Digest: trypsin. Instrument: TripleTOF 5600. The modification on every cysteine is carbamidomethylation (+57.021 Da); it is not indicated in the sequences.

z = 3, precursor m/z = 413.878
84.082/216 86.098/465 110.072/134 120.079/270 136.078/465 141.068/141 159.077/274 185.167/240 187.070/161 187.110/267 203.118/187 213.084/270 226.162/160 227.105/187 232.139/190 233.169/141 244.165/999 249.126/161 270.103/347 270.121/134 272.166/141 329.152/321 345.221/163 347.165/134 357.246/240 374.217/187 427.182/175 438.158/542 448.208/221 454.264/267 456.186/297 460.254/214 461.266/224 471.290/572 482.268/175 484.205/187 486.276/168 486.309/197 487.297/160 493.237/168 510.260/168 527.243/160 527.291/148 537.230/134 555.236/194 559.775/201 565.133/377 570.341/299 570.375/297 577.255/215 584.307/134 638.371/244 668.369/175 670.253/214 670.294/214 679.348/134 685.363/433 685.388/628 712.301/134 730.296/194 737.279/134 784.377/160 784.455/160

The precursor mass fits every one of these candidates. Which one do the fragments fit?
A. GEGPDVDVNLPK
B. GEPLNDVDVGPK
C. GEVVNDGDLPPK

A, namely GEGPDVDVNLPK. b and y ions that find a matching peak: 8 for A, 3 for B and 3 for C.

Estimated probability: 0.99
Ion assignments:
244.17 → y(2)
685.39 → y(6)
471.29 → y(4)
438.16 → b(5)-H2O
86.10 → imm(L/I)
159.08 → a(2)
454.26 → y(4)-NH3
357.25 → y(3)
84.08 → imm(K-NH3)
555.24 → b(6)
668.37 → y(6)-NH3
427.18 → internal-PDVD
187.07 → b(2)
527.24 → a(6)
784.46 → y(7)
527.29 → y(10)++
537.23 → b(6)-H2O